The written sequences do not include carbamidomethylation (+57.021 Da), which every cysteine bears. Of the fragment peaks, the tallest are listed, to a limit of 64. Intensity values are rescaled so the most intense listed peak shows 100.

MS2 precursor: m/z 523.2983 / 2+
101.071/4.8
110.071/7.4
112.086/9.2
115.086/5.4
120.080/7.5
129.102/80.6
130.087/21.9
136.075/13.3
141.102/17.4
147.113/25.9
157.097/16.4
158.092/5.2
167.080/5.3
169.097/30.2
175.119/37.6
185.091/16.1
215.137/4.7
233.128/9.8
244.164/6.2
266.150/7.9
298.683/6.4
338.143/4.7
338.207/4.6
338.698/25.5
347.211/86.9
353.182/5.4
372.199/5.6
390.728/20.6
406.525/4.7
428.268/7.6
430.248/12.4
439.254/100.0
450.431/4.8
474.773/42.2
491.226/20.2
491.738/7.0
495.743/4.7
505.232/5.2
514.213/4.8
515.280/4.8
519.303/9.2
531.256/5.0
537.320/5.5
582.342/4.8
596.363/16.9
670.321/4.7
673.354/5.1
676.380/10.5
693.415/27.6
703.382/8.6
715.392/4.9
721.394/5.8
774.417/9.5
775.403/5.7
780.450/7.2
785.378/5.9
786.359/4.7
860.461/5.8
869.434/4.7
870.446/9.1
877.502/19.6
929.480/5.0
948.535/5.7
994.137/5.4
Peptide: PAPSPPAPRR
Conf.: confident, 99%
Modifications: none; Elemental formula: C46H76N16O12; Calculated mass: 1044.5829 Da; Matched intensity: 59%; Precursor neutral mass: 1044.582 Da; Order taken from the database: P6-A7, P8-R9
Peaks accounted for:
101.071/4.8 <n/a>
110.071/7.4 <n/a>
112.086/9.2 <Imm-R-NH3>
115.086/5.4 <n/a>
120.080/7.5 <n/a>
129.102/80.6 <n/a>
130.087/21.9 <n/a>
136.075/13.3 <n/a>
141.102/17.4 <a2>
147.113/25.9 <n/a>
157.097/16.4 <internal-PS-CO>
158.092/5.2 <y1-NH3>
167.080/5.3 <internal-PS-H2O>
169.097/30.2 <b2>
175.119/37.6 <y1>
185.091/16.1 <internal-PS>
215.137/4.7 <n/a>
233.128/9.8 <n/a>
244.164/6.2 <n/a>
266.150/7.9 <b3>
298.683/6.4 <y5^2>
338.143/4.7 <n/a>
338.207/4.6 <n/a>
338.698/25.5 <y6-NH3^2>
347.211/86.9 <y6^2>
353.182/5.4 <b4>
372.199/5.6 <n/a>
390.728/20.6 <y7^2>
406.525/4.7 <n/a>
428.268/7.6 <y3>
430.248/12.4 <y8-H2O^2>
439.254/100.0 <y8^2>
450.431/4.8 <n/a>
474.773/42.2 <y9^2>
491.226/20.2 <n/a>
491.738/7.0 <n/a>
495.743/4.7 <n/a>
505.232/5.2 <n/a>
514.213/4.8 <n/a>
515.280/4.8 <n/a>
519.303/9.2 <internal-PPAPR>
531.256/5.0 <n/a>
537.320/5.5 <n/a>
582.342/4.8 <n/a>
596.363/16.9 <y5>
670.321/4.7 <n/a>
673.354/5.1 <n/a>
676.380/10.5 <n/a>
693.415/27.6 <y6>
703.382/8.6 <n/a>
715.392/4.9 <n/a>
721.394/5.8 <n/a>
774.417/9.5 <n/a>
775.403/5.7 <n/a>
780.450/7.2 <y7>
785.378/5.9 <n/a>
786.359/4.7 <n/a>
860.461/5.8 <n/a>
869.434/4.7 <n/a>
870.446/9.1 <n/a>
877.502/19.6 <y8>
929.480/5.0 <n/a>
948.535/5.7 <y9>
994.137/5.4 <n/a>

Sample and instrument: Experimental condition: run type: standard. Note that fragmentation was by HCD. Sample: chemically synthesised peptides.